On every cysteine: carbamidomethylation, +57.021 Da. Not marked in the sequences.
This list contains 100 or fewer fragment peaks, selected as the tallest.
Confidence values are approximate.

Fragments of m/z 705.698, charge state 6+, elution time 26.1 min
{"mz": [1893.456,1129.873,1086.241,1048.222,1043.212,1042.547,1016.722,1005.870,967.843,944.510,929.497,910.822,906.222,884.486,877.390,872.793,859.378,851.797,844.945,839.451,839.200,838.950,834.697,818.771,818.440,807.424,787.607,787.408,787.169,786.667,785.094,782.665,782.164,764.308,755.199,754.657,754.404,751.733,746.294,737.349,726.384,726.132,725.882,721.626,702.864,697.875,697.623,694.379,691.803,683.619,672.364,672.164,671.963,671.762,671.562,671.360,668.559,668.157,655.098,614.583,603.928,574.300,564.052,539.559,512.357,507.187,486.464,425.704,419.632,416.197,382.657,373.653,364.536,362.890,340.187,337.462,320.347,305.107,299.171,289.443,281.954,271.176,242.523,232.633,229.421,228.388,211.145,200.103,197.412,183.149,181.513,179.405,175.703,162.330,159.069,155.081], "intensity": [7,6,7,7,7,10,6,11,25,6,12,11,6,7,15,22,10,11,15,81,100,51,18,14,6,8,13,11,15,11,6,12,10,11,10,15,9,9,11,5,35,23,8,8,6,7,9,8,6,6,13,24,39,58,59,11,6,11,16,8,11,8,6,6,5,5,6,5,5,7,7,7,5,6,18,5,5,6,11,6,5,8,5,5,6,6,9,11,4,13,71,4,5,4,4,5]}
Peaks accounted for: {"b(3)": 200.103, "a(4)": 271.176, "b(4)": 299.171, "p-17^6": 702.864, "b(8)-18": 746.294, "y(21)^3": 751.733, "b(8)": 764.308, "y(15)-18^2": 807.424, "y(23)^3": 818.440, "y(23)^3 13C": 818.771, "y(16)^2": 844.945, "b(9)-18": 859.378, "y(24)^3": 872.793, "b(9)": 877.390, "y(26)^3": 929.497, "y(18)^2": 944.510, "y(29)^3": 1048.222}
Possible identities: {"GAAVCAM[Oxidation]SLPLEINGLYTVHVEAKGEGSPLRVEVANPAHR": "90%"}
Mods: oxidation on M7
Molecular formula: C183H298N54O57S2
Calculated mass: 4228.1521 Da
Intensity explained: 14%
Bonds covered: 11 of 39
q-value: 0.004
Protein's organism: Chlamydomonas reinhardtii
Measured neutral mass: 4228.144 Da
Order not fixed by the main ion series: G1-A3, C5-S8, P10-L11, E12-N14, G15-L16, T18-V19, H20-E22, A23-K24, G25-R40

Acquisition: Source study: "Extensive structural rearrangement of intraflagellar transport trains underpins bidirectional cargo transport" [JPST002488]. Sampled organism(s): Chlamydomonas reinhardtii. Digest: trypsin. MS used: Orbitrap Eclipse.